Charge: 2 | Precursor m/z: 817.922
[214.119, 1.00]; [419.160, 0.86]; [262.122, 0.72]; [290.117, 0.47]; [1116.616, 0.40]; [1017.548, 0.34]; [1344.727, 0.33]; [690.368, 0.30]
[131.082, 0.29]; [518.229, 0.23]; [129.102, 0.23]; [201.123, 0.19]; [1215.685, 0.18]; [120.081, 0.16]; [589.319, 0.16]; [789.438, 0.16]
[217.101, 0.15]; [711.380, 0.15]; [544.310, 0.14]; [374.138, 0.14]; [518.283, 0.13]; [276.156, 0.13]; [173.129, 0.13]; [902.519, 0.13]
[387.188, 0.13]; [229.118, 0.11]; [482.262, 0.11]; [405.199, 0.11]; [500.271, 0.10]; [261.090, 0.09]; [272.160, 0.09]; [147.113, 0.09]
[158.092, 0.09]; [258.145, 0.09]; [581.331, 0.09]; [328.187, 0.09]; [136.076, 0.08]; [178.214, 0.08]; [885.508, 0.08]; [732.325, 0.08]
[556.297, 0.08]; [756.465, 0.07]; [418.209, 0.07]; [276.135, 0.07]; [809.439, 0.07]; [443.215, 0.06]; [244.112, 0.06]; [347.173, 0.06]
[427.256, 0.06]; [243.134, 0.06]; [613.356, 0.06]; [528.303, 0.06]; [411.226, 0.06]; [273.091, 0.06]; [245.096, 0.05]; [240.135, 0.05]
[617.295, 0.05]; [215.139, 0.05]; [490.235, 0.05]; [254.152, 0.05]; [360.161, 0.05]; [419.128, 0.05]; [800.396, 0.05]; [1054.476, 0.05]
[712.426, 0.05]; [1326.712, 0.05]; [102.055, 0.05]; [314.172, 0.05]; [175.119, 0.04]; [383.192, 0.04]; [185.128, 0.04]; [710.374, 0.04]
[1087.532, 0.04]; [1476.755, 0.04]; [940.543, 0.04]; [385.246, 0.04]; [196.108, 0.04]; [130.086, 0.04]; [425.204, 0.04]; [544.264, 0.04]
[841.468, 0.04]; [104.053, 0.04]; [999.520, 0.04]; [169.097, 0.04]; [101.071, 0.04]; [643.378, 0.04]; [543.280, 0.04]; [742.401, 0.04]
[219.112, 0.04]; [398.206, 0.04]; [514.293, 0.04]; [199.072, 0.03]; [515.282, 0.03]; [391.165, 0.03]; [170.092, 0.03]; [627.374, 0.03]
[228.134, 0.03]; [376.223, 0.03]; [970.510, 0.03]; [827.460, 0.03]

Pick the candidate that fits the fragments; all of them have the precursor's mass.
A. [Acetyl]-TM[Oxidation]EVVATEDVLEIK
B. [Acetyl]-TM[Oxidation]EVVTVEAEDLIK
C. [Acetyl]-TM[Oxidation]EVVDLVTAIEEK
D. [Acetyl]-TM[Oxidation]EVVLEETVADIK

Choice C, [Acetyl]-TM[Oxidation]EVVDLVTAIEEK.

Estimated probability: 90%
Peaks accounted for:
1116.62 → y10
1017.55 → y9
1344.73 → y12
690.37 → y6
129.10 → y1-H2O
1215.69 → y11
589.32 → y5
789.44 → y7
518.28 → y4
276.16 → y2
902.52 → y8
387.19 → y3-H2O
405.20 → y3
500.27 → y4-H2O
272.16 → int(VTA)
147.11 → y1
258.15 → y2-H2O
328.19 → int(EVV)
443.22 → int(EVVD)
427.26 → int(VVDL)
273.09 → b2-H2O
254.15 → int(VTA-H2O)
1326.71 → y12-H2O
102.06 → immonium E
314.17 → int(VVD)
385.25 → int(LVTA)
130.09 → y1-NH3
104.05 → immonium M